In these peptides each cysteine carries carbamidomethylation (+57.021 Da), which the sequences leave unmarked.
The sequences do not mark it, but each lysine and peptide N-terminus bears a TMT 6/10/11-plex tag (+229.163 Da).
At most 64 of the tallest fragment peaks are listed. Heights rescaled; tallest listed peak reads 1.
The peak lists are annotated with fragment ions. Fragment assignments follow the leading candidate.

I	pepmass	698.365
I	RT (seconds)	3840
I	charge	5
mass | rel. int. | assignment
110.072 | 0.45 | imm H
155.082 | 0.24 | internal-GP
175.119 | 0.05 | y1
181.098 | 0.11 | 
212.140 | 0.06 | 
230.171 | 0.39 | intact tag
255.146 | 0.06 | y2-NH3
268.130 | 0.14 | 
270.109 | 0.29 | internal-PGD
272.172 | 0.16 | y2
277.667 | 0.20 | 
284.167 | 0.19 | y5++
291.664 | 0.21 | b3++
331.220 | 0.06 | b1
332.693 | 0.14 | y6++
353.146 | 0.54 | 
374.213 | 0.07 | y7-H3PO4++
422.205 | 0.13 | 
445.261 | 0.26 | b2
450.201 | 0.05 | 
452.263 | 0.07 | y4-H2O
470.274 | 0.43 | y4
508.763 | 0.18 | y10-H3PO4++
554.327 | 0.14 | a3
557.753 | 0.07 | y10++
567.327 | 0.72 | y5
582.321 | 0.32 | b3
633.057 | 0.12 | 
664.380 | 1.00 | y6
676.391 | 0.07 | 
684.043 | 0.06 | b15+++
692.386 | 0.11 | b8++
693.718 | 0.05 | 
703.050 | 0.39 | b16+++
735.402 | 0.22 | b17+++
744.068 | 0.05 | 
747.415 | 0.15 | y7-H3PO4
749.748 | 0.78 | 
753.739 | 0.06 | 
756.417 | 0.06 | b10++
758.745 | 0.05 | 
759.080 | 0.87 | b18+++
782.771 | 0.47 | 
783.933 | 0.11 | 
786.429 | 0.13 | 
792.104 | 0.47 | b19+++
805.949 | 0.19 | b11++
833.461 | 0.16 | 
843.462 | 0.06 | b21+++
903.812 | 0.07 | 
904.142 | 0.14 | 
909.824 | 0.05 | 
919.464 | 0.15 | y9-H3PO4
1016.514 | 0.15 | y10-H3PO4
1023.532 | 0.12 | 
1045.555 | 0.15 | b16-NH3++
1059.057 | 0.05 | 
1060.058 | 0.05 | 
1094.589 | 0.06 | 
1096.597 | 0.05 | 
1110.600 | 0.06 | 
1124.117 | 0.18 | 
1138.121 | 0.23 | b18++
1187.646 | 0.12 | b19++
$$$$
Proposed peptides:
#1 TNHVSKEEAGVPRGEGPAVPGDT[Phospho]PPPTPR - 0.99
Modifications: phosphorylation on T23
Chemical formula: C142[13C]8H242N41[15N]2O50P
Intensity explained: 68%
Protein's organism: Mus musculus
Residues the ladder does not order: V4-E8, A9-G10, P12-E15, P20-G21, D22-T23, P26-T27

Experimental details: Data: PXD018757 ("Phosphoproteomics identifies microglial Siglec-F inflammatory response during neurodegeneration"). Sampled organism(s): Mus musculus. Sample details: method: TMT labelled, phosphopeptide enrichment, LC-MS/MS. The protein sample was treated with trypsin for digestion. Fragmentation used: HCD.